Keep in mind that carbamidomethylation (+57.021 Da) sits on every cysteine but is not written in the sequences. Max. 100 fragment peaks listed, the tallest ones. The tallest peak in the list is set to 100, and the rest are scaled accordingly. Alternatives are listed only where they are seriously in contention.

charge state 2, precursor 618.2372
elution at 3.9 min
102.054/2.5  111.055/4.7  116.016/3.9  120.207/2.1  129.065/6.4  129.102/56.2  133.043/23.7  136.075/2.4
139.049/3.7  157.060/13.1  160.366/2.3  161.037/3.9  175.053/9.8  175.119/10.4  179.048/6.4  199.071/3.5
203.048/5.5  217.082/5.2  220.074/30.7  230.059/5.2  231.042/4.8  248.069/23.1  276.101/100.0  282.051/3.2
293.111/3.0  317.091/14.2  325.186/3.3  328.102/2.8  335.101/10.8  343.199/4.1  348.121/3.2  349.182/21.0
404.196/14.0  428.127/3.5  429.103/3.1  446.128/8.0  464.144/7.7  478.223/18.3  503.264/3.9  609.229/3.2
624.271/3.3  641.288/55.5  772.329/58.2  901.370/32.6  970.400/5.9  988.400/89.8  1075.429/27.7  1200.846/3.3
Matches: {"CSSEMYESSR": "99%"}
Mods: only the fixed ones
Elemental formula: C47H74N14O21S2
Theoretical neutral mass: 1234.4594 Da
Neutral mass: 1234.460 Da
Order not shown by the fragments: none
Peaks accounted for:
  988.40 y8
  772.33 y6
  641.29 y5
  901.37 y7
  220.07 a2
  1075.43 y9
  133.04 a1
  248.07 b2
  349.18 y3
  478.22 y4
  317.09 b3-H2O
  335.10 b3
  175.12 y1
  446.13 b4-H2O
  464.14 b4
  970.40 y8-H2O
  230.06 b2-H2O
  217.08 SE internal
  199.07 SE-H2O internal
  348.12 SEM internal
  609.23 precursor-H2O 2+
  293.11 YE internal
  102.05 E immonium
  136.08 Y immonium

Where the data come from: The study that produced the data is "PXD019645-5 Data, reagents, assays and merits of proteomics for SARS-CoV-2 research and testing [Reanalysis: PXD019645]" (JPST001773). Proteins were cut into peptides with trypsin. The mass spectrometer was Orbitrap Fusion Lumos.